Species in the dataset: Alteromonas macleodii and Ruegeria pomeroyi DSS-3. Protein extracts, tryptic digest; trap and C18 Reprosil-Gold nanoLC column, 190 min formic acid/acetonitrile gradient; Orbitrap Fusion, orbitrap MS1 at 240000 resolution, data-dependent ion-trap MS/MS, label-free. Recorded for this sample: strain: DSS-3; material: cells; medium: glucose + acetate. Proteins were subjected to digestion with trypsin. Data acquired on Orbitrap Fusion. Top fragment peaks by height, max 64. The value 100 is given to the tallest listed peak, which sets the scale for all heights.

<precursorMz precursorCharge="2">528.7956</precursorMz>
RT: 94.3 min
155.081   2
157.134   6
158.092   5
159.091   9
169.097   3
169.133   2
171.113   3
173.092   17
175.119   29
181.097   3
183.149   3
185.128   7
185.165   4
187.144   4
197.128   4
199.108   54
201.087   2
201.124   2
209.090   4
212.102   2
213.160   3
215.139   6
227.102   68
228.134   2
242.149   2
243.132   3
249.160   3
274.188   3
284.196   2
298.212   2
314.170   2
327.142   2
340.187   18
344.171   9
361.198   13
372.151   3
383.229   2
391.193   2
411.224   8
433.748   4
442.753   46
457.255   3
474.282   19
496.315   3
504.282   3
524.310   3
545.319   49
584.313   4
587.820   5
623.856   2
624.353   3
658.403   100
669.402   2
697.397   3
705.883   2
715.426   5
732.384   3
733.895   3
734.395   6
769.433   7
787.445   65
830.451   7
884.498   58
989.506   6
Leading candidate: ATPELALWR [0.99]
PTMs: none
Calculated monoisotopic mass: 1055.5764 Da
Precursor error: +0.3 ppm
Matched intensity: 86%
Protein: 3-oxoadipate enol-lactone hydrolase (catD, Q5LKE7)
Species: Ruegeria pomeroyi
Neutral mass: 1055.577 Da
Residues whose order the peaks leave open: A1-T2
Peak annotations: y_1 175.119, y_2 361.198, y_3 474.282, y_4 545.319, y_5 658.403, y_6 787.445, y_7 884.498, y_7++ 442.753, b_2 173.092, y_1-NH3 158.092, y_2-NH3 344.171, y_3-NH3 457.255, y_6-H2O 769.433, y_7-H2O++ 433.748, b_2-H2O 155.081, a_3 242.149, internal LA-CO 157.134, internal TP-CO 171.113, internal TP-H2O 181.097, internal LA 185.128, internal TP 199.108, internal PE-H2O 209.090, internal EL-CO 215.139, internal PE 227.102, internal EL 243.132, internal LAL 298.212, internal ELA 314.170, internal PEL 340.187, internal PELA 411.224, internal PELAL 524.310, Imm-W 159.091